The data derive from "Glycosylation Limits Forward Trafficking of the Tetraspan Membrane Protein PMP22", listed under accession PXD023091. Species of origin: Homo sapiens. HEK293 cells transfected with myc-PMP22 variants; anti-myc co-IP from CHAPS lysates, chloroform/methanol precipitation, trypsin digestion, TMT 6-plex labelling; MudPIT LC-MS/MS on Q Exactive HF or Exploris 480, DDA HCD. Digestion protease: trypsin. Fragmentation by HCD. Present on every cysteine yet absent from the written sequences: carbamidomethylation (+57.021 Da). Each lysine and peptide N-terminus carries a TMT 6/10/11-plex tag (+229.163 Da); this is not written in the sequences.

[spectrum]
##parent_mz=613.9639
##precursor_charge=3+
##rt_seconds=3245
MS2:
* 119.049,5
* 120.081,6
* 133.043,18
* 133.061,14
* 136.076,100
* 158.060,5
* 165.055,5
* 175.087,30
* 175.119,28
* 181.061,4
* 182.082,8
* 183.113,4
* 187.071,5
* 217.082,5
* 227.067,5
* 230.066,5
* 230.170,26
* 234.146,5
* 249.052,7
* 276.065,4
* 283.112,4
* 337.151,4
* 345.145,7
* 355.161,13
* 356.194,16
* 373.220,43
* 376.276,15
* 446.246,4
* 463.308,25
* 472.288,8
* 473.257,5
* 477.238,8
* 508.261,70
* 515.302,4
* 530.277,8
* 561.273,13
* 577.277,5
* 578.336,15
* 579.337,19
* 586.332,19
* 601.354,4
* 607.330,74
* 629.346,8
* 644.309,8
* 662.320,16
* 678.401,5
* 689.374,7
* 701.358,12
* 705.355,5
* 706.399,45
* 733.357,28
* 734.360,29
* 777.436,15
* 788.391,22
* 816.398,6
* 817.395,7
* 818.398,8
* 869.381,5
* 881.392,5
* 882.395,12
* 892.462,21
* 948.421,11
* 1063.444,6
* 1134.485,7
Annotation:
y1: 175.12
y3: 373.22
y4: 472.29
y5: 586.33
y6: 701.36
y7: 788.39
y8: 948.42
y9: 1063.44
y10: 1134.49
b2: 508.26
b3: 607.33
b4: 706.40
b5: 777.44
b6: 892.46
y3-NH3: 356.19
a3: 579.34
a4: 678.40
internal AD: 187.07
internal DC: 276.07
imm. C(cam): 133.04
imm. Y: 136.08
cleaved tag: 230.17
Peptide candidates: {"YDVVADCSDNVPTR": "99%"}
Molecular formula: C74[13C]4H123N20[15N]O28S
Calculated monoisotopic mass: 1838.8672 Da
Error: +1.5 ppm
Matched intensity: 60%
Backbone bonds with an ion: 11 of 13
Protein: Adenylyltransferase and sulfurtransferase MOCS3 (MOCS3, O95396)
Residues: 173-186
Precursor neutral mass: 1838.870 Da